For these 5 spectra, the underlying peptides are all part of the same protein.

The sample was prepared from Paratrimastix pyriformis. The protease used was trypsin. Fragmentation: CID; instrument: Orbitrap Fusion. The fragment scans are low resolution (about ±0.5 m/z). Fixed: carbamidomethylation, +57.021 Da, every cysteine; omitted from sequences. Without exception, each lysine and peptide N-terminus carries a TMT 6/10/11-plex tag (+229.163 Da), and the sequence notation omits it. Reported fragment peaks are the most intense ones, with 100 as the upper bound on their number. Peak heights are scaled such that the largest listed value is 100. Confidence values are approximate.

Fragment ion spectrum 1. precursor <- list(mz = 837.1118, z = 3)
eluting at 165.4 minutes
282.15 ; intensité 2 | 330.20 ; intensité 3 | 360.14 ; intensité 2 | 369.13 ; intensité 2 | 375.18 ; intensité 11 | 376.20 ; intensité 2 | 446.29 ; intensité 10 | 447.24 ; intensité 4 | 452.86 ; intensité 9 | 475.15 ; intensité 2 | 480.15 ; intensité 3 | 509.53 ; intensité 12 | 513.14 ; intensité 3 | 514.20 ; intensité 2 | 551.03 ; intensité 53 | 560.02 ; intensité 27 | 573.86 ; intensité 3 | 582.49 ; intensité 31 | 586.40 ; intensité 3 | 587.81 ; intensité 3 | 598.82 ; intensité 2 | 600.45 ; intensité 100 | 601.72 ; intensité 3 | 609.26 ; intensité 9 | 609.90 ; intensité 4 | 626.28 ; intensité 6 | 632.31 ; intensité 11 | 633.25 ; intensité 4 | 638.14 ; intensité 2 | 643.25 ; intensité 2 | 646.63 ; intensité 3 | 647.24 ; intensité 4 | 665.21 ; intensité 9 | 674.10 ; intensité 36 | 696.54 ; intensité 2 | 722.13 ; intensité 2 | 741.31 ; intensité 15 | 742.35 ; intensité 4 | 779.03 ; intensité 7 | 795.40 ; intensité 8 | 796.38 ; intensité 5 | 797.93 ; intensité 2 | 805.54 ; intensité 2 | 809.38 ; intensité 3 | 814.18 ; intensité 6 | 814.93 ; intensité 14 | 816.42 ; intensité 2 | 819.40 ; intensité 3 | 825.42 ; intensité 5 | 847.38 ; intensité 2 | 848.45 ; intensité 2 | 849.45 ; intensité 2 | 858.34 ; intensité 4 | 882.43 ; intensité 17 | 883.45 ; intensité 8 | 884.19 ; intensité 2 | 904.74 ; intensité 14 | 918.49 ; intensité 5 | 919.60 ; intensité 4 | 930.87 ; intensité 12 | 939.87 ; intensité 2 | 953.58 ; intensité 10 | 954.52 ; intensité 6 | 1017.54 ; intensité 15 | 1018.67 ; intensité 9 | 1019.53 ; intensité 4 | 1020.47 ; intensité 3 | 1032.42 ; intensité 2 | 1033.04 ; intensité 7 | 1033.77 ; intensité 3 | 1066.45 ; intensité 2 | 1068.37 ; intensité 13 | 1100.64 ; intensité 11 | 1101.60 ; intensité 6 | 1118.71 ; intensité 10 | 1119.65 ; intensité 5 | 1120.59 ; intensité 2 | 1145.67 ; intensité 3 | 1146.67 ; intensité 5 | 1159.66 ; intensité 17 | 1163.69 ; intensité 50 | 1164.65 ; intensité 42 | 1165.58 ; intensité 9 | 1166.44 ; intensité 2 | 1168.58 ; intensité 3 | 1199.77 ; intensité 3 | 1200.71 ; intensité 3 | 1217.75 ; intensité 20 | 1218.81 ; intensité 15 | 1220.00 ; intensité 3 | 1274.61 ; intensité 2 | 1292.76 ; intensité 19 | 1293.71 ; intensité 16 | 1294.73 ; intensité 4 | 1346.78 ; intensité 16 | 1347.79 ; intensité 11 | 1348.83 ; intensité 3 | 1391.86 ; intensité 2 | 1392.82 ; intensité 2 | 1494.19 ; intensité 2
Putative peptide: DPAIDYLTVEPLASYWATVR
Confidence: 99%
Assignments:
| m/z | ion |
|---|---|
| 375.18 | y3 |
| 376.20 | y3 13C |
| 446.29 | y4 |
| 447.24 | y4 13C |
| 452.86 | b6^2 |
| 509.53 | b7^2 |
| 560.02 | b8^2 |
| 582.49 | y10^2 |
| 626.28 | b4 |
| 632.31 | y5 |
| 633.25 | y5 13C |
| 665.21 | b10-H2O^2 |
| 674.10 | b10^2 |
| 696.54 | y12^2 |
| 741.31 | b5 |
| 742.35 | b5 13C |
| 779.03 | b12^2 |
| 795.40 | y6 |
| 796.38 | y6 13C |
| 814.93 | b13^2 |
| 882.43 | y7 |
| 883.45 | y7 13C |
| 953.58 | y8 |
| 954.52 | y8 13C |
| 1017.54 | b7 |
| 1018.67 | b7 13C |
| 1066.45 | y9 |
| 1068.37 | b17^2 |
| 1100.64 | b8-H2O |
| 1101.60 | b8-H2O 13C |
| 1118.71 | b8 or b18^2 |
| 1163.69 | y10 |
| 1164.65 | y10 13C |
| 1199.77 | b9-H2O |
| 1200.71 | b9-H2O 13C |
| 1217.75 | b9 |
| 1218.81 | b9 13C |
| 1292.76 | y11 |
| 1293.71 | y11 13C |
| 1346.78 | b10 |
| 1347.79 | b10 13C |
| 1391.86 | y12 |
| 1392.82 | y12 13C |

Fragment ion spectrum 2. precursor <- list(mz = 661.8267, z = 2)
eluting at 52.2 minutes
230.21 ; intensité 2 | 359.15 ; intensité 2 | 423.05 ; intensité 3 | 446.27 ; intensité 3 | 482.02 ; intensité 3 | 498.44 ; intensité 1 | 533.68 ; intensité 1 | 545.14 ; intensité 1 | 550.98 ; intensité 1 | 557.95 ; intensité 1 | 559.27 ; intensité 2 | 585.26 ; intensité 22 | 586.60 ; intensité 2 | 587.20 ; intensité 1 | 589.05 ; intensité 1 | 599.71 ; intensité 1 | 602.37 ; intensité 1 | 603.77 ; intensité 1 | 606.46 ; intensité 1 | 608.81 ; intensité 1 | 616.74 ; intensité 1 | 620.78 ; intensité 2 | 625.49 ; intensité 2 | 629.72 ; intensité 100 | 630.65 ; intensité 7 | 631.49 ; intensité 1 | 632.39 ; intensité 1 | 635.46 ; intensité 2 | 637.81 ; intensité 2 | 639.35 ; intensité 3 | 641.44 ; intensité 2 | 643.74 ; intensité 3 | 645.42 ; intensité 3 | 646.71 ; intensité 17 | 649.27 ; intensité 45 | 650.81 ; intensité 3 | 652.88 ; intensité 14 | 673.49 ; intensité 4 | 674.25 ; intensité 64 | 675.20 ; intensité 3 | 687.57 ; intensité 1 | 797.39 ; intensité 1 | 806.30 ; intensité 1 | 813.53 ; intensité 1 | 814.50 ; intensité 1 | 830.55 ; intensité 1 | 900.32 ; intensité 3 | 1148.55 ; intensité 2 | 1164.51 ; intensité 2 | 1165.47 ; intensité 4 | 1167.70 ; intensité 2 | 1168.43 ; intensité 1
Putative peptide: SELDPETM[+15.9949]R
Confidence: 98%
Assignments:
| m/z | ion |
|---|---|
| 423.05 | y3 |
| 446.27 | b2 |
| 559.27 | b3 |
| 649.27 | y5 |
| 652.88 | precursor-H2O^2 |
| 674.25 | b4 |
| 675.20 | b4 13C |
| 900.32 | b6 |
| 1148.55 | b8 |

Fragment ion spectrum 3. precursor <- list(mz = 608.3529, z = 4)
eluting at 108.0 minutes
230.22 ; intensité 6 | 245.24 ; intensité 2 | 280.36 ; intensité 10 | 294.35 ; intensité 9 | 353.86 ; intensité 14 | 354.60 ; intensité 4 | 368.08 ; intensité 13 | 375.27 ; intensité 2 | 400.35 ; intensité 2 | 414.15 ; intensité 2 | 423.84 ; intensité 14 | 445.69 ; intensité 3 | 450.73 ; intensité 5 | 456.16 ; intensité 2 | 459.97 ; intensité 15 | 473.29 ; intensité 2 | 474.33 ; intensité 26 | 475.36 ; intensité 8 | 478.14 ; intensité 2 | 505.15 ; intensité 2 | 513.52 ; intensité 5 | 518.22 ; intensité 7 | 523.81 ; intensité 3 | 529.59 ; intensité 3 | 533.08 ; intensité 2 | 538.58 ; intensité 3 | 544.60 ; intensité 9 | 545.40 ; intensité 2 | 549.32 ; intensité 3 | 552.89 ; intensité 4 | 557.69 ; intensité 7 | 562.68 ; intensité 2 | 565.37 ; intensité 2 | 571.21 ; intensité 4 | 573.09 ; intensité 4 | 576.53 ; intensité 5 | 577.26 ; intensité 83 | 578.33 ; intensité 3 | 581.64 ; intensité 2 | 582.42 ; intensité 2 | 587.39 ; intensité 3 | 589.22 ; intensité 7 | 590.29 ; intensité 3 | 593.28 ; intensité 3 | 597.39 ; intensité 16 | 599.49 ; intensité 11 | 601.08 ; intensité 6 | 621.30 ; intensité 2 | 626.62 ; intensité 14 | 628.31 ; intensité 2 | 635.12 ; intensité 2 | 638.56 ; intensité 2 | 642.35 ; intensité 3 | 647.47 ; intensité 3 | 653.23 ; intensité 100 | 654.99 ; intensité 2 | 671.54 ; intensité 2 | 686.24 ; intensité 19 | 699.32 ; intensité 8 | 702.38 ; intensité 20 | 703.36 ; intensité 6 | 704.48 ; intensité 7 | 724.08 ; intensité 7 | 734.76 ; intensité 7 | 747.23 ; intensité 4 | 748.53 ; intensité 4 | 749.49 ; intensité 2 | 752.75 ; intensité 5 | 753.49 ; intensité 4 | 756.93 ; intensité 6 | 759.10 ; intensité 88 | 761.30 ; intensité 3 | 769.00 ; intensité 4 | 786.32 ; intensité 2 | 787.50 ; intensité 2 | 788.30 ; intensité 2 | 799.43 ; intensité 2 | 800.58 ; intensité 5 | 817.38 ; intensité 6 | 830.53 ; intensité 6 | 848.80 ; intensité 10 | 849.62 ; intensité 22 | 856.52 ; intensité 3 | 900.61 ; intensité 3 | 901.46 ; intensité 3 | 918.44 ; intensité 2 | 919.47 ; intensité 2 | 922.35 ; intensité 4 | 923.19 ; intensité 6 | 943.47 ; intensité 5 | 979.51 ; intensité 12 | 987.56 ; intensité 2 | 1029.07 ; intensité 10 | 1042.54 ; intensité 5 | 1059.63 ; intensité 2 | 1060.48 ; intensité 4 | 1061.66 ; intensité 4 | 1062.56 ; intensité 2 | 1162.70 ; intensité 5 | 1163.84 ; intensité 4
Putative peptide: KFPSPPRPFTDLDVISR
Confidence: 99%
Assignments:
| m/z | ion |
|---|---|
| 294.35 | b1^2 |
| 368.08 | b2^2 |
| 375.27 | y3 |
| 459.97 | y8^2 or b4^2 |
| 474.33 | y4 |
| 475.36 | y4 13C |
| 577.26 | b11^3 |
| 587.39 | b1 |
| 653.23 | b13^3 |
| 686.24 | b14^3 |
| 699.32 | y12-H2O^2 |
| 702.38 | y6 |
| 703.36 | y6 13C |
| 817.38 | y7 |
| 848.80 | y15^2 |
| 979.51 | b13^2 |
| 1029.07 | b14^2 |
| 1162.70 | y10 |
| 1163.84 | y10 13C |

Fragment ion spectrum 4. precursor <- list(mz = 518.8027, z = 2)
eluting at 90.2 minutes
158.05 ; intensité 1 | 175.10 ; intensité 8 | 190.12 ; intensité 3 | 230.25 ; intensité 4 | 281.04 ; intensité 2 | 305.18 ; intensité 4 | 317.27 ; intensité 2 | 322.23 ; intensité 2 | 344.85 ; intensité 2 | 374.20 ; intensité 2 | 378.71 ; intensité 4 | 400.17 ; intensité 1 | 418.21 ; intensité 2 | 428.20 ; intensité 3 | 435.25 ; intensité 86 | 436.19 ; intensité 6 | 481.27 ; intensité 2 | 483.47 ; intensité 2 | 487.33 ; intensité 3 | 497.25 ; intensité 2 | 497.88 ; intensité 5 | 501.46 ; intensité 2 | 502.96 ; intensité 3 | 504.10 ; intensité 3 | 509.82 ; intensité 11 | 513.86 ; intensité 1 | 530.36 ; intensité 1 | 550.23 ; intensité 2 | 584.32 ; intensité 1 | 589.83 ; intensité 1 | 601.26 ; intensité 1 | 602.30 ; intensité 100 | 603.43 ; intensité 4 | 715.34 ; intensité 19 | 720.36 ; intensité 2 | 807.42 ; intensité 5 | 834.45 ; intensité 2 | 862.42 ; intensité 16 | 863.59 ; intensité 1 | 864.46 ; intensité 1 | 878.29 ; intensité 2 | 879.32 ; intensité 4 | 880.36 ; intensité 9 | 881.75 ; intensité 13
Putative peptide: SGIDIFR
Confidence: 99%
Assignments:
| m/z | ion |
|---|---|
| 175.10 | y1 |
| 305.18 | y2-NH3 |
| 435.25 | y3 |
| 436.19 | y3 13C |
| 487.33 | b3 |
| 509.82 | precursor-H2O^2 |
| 584.32 | b4-H2O |
| 602.30 | b4 |
| 603.43 | b4 13C |
| 715.34 | b5 |
| 720.36 | y6 |
| 834.45 | a6 |
| 862.42 | b6 |
| 863.59 | b6 13C |

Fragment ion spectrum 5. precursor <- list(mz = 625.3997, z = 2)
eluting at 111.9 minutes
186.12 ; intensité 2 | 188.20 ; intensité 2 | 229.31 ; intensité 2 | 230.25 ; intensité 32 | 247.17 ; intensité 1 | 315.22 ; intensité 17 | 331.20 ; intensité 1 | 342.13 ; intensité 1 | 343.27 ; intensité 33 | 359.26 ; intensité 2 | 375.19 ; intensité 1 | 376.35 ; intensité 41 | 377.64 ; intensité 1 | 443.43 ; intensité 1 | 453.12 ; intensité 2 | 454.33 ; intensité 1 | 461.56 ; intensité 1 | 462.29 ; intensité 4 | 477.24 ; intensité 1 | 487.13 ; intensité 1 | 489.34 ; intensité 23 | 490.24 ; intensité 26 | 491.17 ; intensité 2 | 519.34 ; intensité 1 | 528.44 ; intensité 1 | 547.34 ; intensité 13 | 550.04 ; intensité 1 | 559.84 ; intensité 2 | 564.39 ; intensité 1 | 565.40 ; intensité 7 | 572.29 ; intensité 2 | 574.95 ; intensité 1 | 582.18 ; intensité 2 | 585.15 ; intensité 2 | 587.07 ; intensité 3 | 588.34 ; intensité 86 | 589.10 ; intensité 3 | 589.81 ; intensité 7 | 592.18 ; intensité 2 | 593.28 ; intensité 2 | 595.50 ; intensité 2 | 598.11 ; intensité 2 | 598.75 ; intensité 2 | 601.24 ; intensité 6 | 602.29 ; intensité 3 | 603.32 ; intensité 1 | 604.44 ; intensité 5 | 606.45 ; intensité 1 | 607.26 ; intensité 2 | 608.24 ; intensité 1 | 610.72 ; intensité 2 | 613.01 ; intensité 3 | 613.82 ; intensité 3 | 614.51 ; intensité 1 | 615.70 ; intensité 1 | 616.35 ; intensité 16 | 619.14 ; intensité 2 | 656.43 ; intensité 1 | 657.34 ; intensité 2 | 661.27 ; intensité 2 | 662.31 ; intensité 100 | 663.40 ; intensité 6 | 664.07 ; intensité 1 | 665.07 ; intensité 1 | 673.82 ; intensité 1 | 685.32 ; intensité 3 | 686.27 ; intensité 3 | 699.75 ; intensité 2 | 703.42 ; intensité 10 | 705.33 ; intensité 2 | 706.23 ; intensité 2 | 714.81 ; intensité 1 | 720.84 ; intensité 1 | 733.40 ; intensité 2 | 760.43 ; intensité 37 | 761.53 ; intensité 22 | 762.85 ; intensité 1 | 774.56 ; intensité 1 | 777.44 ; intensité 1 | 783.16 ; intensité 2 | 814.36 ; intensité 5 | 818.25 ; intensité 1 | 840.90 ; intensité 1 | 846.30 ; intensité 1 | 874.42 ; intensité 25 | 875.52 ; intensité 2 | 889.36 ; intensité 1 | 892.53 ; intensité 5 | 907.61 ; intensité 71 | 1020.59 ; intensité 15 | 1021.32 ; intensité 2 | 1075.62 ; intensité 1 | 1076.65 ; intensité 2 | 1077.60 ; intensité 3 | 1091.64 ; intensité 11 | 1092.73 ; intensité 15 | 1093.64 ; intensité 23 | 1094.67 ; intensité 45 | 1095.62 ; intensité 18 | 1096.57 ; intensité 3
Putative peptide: LFGDVIK
Confidence: 99%
Assignments:
| m/z | ion |
|---|---|
| 315.22 | a1 |
| 343.27 | b1 |
| 359.26 | y1-NH3 |
| 376.35 | y1 |
| 462.29 | a2 |
| 489.34 | y2 |
| 490.24 | b2 |
| 491.17 | b2 13C |
| 547.34 | b3 |
| 588.34 | y3 |
| 616.35 | precursor-H2O^2 |
| 662.31 | b4 |
| 663.40 | b4 13C |
| 685.32 | y4-H2O |
| 703.42 | y4 |
| 760.43 | y5 |
| 761.53 | y5 13C |
| 874.42 | b6 |
| 875.52 | b6 13C |
| 907.61 | y6 |

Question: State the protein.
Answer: acetyl-CoA carboxytransferase (PAPYR_5624, A0ABQ8UHD7).

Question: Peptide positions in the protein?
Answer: SGIDIFR (814-820), DPAIDYLTVEPLASYWATVR (968-987), LFGDVIK (1043-1049), KFPSPPRPFTDLDVISR (1136-1152), SELDPETMR (1198-1206).

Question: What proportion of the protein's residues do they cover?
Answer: Covered: 60 of 1345 residues = 4%.